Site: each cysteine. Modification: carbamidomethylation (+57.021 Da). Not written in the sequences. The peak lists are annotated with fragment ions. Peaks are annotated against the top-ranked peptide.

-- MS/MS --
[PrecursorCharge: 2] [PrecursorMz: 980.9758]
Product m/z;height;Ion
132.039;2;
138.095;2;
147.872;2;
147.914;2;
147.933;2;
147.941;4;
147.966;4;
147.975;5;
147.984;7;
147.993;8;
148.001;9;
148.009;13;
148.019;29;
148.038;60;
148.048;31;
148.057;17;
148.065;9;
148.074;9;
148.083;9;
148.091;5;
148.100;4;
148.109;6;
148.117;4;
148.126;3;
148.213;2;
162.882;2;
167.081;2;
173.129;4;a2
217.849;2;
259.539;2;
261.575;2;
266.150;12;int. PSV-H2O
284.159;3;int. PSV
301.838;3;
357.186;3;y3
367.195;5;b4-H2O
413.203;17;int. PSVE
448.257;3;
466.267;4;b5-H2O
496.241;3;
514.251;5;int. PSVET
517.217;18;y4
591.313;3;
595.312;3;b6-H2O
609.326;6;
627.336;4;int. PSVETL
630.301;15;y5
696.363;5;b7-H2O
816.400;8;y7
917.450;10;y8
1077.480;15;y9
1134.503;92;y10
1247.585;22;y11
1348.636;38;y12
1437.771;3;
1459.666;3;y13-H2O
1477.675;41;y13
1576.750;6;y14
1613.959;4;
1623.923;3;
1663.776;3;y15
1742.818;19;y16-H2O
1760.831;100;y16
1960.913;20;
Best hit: SLPSVETLGCTSVICSDK(+8.01) (99%)
Monoisotopic mass: 1959.9373 Da; Matched intensity: 60%; Measured neutral mass: 1959.937 Da

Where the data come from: Source species: Homo sapiens. The sample: strain: Jurkat T cells with heavy-labelled Raji B cells; material: PD-1-OST affinity-purified complexes from cell lysate; extract: Strep-Tactin affinity purification. Peptides were produced with trypsin as the protease. Recorded on Orbitrap Fusion Lumos. The peak lists were processed by MaxQuant, which moves fragments of known charge to their 1+ m/z.